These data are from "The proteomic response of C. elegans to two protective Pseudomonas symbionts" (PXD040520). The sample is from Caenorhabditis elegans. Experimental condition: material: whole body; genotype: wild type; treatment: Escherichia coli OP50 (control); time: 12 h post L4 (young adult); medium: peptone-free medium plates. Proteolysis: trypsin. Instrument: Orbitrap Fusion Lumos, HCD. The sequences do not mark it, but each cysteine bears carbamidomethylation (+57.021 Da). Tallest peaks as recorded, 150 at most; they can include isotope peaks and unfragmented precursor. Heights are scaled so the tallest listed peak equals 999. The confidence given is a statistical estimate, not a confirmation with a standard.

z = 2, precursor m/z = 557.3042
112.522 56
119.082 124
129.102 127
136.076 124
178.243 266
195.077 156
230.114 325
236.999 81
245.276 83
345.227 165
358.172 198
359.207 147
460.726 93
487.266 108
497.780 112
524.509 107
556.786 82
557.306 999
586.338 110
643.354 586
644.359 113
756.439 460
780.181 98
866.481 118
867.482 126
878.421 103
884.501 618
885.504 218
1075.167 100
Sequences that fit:
1) TQQLGVQSPR, probability 0.99
Calculated mass: 1112.5938 Da | Mass error: +0.0 ppm | Matched intensity: 71% | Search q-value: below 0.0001 | Organism: Caenorhabditis elegans | Measured neutral mass: 1112.594 Da
Labelled peaks:
prec(2+) 557.306
y8 884.501
y6 643.354
y7 756.439
b2 230.114
y8 iso1 885.504
b3 358.172
y3 359.207
y8-NH3 867.482
y8-H2O 866.481
y6 iso1 644.359
y9-H2O(2+) 497.780
y5 586.338
y4 487.266